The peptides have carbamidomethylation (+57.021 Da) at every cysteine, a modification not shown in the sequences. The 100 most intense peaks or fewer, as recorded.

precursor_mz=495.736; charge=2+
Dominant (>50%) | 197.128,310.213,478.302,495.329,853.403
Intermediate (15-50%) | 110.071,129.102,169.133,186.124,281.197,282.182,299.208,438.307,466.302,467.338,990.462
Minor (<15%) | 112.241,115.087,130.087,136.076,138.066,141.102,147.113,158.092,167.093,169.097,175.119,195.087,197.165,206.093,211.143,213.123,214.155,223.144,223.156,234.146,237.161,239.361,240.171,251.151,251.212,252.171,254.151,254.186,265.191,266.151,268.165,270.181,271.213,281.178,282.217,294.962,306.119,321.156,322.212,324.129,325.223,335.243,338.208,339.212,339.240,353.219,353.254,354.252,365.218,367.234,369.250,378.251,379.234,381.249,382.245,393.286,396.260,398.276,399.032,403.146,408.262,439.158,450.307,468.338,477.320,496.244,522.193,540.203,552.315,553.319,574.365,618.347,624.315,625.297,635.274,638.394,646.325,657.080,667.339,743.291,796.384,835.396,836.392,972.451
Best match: HGEDTIYR
Confidence: 0.99
Not ruled out: none close
Matched intensity: 23% | Bond coverage: 6 of 7 | Order taken from the database: I6-Y7
Peak labels: y1 (175.119), y4 (552.315), y5 (667.339), y6 (796.384), y7 (853.403), b2 (195.087), b3 (324.129), b4 (439.158), b5 (540.203), y1-NH3 (158.092), y2-NH3 (321.156), y7-H2O (835.396), b3-H2O (306.119), b5-H2O (522.193), b6-H2O (635.274), a2 (167.093), p (990.462), Imm-H (110.071), Imm-Y (136.076), y4 13C (553.319)

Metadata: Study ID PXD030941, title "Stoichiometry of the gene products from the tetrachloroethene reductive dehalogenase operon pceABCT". Digestion: trypsin. Acquisition was done on Orbitrap Exploris 480.